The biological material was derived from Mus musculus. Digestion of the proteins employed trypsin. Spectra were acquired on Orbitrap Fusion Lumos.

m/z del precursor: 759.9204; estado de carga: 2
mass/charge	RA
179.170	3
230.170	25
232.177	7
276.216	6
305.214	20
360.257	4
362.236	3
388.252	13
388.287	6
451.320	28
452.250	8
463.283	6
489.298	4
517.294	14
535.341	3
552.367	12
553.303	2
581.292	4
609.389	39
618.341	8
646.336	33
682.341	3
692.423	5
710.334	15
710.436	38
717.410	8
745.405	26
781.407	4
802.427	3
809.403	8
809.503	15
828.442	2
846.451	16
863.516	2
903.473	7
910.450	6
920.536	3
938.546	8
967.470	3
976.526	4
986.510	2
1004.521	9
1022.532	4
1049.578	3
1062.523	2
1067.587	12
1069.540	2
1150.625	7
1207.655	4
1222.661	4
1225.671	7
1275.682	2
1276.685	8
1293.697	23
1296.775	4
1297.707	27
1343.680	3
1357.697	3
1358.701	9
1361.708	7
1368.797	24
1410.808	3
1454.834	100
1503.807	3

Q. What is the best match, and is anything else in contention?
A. [TMTpro]-M[Oxidation]EEVTGTK[TMTpro]
Chance of being right: 99%

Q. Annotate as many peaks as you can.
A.
mz,ion
609.39,y3
710.44,y4
646.34,b3-64
451.32,y1
745.41,b4-64
305.21,tag ion
846.45,b5-64
809.50,y5
710.33,b3
517.29,b2-64
552.37,y2
1067.59,y7
1004.52,b7-64
452.25,b1
809.40,b4
938.55,y6
903.47,b6-64
910.45,b5
692.42,y4-18
581.29,b2
781.41,a4
535.34,y2-17
1049.58,y7-18
682.34,a3
967.47,b6
920.54,y6-18

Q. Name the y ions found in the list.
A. y1, y2, y3, y4, y5, y6 and y7.